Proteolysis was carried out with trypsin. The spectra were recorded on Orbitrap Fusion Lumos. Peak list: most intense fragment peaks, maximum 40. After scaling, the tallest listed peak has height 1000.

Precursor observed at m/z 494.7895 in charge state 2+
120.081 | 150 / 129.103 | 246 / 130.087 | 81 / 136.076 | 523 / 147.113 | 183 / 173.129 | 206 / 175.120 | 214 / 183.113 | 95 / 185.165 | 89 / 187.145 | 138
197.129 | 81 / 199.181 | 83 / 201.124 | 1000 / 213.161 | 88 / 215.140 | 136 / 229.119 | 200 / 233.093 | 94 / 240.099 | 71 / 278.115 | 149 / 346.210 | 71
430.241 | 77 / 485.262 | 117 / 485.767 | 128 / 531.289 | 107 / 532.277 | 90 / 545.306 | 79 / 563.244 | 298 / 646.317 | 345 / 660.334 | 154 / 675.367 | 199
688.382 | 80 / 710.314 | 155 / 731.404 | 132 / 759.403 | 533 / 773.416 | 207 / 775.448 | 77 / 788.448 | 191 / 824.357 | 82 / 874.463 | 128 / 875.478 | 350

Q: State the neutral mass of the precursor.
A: 987.564 Da [(m/z − 1.00728) × 2].

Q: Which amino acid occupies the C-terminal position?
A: Lysine, symbol K.

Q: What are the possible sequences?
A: ISLTDIAQK
Confidence: firm, 98%

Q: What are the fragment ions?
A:
b2 201.124
y8 875.478
y1-H2O 129.103
a2 173.129
y6 675.367
y7 788.448
y1 147.113
b2-H2O 183.113
y1-NH3 130.087
y3 346.210

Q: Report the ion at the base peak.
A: m/z 201.124 is identified as b2, representing the first 2 residues (IS), charge 1+.